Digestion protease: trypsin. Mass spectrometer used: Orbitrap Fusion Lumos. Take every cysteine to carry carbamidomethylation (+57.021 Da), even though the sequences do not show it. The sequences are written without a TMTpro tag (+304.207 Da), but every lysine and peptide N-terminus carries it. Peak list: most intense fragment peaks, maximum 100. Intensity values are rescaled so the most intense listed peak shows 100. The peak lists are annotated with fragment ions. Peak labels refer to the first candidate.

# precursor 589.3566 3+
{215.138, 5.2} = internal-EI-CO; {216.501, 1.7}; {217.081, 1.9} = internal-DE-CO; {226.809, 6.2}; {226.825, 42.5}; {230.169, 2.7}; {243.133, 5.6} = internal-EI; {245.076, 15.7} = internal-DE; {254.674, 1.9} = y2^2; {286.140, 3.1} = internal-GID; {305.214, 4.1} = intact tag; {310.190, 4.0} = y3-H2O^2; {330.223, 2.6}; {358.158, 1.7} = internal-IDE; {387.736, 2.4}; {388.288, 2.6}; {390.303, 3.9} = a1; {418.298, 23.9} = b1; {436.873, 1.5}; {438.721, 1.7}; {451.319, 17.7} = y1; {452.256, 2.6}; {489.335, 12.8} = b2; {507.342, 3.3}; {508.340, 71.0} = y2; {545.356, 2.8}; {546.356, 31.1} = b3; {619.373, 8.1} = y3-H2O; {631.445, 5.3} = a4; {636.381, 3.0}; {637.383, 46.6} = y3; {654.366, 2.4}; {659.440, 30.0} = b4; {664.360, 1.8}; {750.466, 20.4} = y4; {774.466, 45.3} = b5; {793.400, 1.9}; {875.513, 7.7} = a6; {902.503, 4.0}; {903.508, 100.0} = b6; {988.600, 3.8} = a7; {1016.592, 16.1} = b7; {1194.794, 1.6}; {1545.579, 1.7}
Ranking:
1) IAGIDEILEGK [high]
Chemical formula: C67[13C]14H138N14[15N]4O24
Calculated mass: 1765.0482 Da
Precursor mass error: -0.2 ppm
Backbone bonds with an ion: 10 of 10
Neutral mass: 1765.048 Da
Cleavage: one end was not made by the enzyme